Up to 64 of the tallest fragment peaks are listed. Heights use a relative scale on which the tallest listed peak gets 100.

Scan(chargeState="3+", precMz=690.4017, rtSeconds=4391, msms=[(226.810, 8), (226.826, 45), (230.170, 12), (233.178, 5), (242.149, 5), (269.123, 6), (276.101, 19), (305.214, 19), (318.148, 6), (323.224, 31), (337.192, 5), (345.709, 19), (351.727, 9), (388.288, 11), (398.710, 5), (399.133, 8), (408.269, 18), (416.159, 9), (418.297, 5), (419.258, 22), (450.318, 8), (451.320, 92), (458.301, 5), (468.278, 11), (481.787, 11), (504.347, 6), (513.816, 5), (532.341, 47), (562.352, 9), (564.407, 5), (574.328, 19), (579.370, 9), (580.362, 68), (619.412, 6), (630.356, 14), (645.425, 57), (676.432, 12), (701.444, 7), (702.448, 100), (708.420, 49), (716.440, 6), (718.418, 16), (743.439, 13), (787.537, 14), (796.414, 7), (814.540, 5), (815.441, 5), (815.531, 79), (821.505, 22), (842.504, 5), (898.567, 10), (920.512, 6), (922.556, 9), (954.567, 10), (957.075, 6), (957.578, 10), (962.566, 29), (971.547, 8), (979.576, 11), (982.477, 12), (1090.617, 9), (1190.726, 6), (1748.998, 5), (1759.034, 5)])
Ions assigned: y1 (451.320), y2 (580.362), y3 (708.420), y4 (821.505), y5 (922.556), y6 (979.576), b1 (419.258), b2 (532.341), b3 (645.425), b4 (702.448), b5 (815.531), b6 (962.566), b7 (1090.617), y2-H2O (562.352), y3-H2O^2 (345.709), b6-CH4SO (898.567), a2 (504.347), a5 (787.537), internal-LQ (242.149), internal-M(+15.99)Q (276.101), internal-GLM(+15.99) (318.148), whole tag (305.214)
First choice: (+304.21)-NLLGLM(+15.99)QGTLQEK(+304.21), secure, 99%
Bonds covered: 12 of 12 | Observed mass: 2068.183 Da

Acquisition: enzyme=trypsin. The measurements were made on Orbitrap Fusion Lumos.